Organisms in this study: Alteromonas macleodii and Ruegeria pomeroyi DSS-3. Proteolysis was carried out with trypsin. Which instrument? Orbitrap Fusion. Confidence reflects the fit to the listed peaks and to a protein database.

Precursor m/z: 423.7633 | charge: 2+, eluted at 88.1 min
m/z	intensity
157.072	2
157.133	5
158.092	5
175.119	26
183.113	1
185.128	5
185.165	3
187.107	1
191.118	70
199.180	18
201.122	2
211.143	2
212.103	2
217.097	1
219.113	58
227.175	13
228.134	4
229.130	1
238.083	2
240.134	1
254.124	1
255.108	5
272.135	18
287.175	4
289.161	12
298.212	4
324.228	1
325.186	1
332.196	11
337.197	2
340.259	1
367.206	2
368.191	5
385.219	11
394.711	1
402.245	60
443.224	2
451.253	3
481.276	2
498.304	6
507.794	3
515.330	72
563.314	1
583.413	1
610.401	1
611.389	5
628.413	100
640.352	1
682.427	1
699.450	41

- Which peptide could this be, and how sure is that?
  FALLLNR - very high

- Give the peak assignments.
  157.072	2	?
157.133	5	internal-AL-CO
158.092	5	y1-NH3
175.119	26	y1
183.113	1	?
185.128	5	internal-AL
185.165	3	?
187.107	1	?
191.118	70	a2
199.180	18	internal-LL-CO
201.122	2	?
211.143	2	?
212.103	2	?
217.097	1	?
219.113	58	b2
227.175	13	internal-LL
228.134	4	internal-LN
229.130	1	?
238.083	2	?
240.134	1	?
254.124	1	?
255.108	5	?
272.135	18	y2-NH3
287.175	4	?
289.161	12	y2
298.212	4	internal-ALL
324.228	1	?
325.186	1	?
332.196	11	b3
337.197	2	?
340.259	1	internal-LLL
367.206	2	?
368.191	5	?
385.219	11	y3-NH3
394.711	1	?
402.245	60	y3
443.224	2	?
451.253	3	?
481.276	2	?
498.304	6	y4-NH3
507.794	3	?
515.330	72	y4
563.314	1	?
583.413	1	?
610.401	1	?
611.389	5	y5-NH3
628.413	100	y5
640.352	1	?
682.427	1	y6-NH3
699.450	41	y6

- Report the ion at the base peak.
  The m/z 628.413 peak is y5, meaning the last 5 residues (LLLNR), charge 1+.

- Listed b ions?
  b2 and b3.

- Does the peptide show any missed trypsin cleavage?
  Missed sites: 0.

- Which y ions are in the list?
  y1, y2, y3, y4, y5 and y6.